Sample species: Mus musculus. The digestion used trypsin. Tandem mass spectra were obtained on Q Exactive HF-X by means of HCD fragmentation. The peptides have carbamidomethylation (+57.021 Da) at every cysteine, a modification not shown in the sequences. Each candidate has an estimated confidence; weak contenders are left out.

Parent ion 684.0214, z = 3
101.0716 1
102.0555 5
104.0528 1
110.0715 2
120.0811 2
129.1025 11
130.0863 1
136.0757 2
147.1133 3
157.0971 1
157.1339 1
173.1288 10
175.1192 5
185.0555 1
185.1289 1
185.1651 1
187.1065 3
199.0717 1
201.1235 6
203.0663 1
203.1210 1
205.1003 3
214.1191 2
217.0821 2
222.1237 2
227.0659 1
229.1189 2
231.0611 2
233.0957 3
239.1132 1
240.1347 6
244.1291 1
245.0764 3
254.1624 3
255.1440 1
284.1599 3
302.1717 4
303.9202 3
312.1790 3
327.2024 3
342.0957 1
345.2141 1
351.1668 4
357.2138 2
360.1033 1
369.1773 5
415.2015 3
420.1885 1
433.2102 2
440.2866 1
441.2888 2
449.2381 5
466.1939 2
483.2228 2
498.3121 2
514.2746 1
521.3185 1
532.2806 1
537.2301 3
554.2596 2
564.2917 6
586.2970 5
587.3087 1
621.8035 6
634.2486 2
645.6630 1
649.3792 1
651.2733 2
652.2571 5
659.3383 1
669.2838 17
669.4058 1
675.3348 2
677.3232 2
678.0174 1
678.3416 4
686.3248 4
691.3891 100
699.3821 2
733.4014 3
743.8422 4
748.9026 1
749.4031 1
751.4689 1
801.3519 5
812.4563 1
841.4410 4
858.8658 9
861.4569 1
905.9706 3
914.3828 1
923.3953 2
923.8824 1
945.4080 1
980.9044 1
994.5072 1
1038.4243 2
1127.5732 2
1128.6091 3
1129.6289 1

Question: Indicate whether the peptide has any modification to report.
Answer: Yes, the peptide has cyclisation to pyroglutamate on the N-terminus.

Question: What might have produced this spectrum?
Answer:
1. (-17.03)-QKENADPRPAVQFSNLPR (very strong)

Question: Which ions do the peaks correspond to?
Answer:
101.0716: Q immonium
102.0555: E immonium
120.0811: F immonium
175.1192: y1
222.1237: b2-H2O
240.1347: b2
254.1624: y2-H2O
255.1440: y2-NH3
351.1668: b3-H2O
369.1773: b3
466.1939: b4-NH3
483.2228: b4
521.3185: int. PRPAV
537.2301: b5-NH3
554.2596: b5
586.2970: b11-H2O^2
649.3792: int. PRPAVQ
651.2733: b6-H2O
652.2571: b6-NH3
659.3383: b12^2
669.2838: b6
678.0174: parent-H2O^3
678.3416: parent-NH3^3
691.3891: y12^2
733.4014: y6
748.9026: y13^2
749.4031: y13^2 isotope
841.4410: y15^2
861.4569: y7
905.9706: y16^2
1128.6091: y10
Probably co-isolated: SLTMVEDNEDDDEDGEELLHHHR (4+), giving b2 201.1235, b3 302.1717, y2 312.1790, b4 433.2102, y3 449.2381, b5 532.2806, y5 699.3821, y9 1127.5732